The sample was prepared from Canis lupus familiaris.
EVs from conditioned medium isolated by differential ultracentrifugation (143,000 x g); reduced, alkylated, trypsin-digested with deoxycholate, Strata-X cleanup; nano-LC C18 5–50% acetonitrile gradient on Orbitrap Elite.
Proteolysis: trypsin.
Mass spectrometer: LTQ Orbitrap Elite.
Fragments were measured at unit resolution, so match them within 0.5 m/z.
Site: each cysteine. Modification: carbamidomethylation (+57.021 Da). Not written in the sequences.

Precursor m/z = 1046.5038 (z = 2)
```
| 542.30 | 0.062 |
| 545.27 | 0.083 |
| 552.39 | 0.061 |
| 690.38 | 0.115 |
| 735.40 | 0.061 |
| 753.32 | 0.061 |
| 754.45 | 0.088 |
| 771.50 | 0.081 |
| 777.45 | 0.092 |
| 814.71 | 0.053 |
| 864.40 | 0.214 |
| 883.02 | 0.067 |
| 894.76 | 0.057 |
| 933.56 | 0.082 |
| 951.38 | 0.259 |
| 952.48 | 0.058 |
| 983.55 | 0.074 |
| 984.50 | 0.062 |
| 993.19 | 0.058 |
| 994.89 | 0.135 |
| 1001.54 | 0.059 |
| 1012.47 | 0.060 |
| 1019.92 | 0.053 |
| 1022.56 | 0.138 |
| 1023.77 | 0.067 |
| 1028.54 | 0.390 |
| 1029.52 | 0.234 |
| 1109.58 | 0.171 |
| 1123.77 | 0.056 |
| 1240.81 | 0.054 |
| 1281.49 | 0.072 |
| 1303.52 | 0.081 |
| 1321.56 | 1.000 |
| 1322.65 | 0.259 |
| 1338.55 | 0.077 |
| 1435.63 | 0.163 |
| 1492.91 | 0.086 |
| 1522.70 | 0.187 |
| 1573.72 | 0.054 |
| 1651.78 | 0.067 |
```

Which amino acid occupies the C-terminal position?
Arginine, R.

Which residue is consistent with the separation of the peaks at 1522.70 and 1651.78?
A difference of 129.08 is observed; it matches glutamate (E), residue mass 129.04.

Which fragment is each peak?
1321.56 [y12]; 951.38 [y8]; 1322.65 [y12 13C]; 864.40 [y7]; 1522.70 [y14]; 1109.58 [y10]; 1435.63 [y13]; 1022.56 [y9]; 690.38 [y5]; 777.45 [y6]; 754.45 [b7-NH3]; 933.56 [y17^2+ or y8-H2O]; 771.50 [b7]; 1303.52 [y12-H2O]; 983.55 [b9]; 883.02 [y16^2+]; 1651.78 [y15]; 542.30 [a5]; 552.39 [b5-H2O]; 952.48 [y8 13C]

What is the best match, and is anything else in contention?
ILTLESNPDSASSSCQINR
Reliability: 99%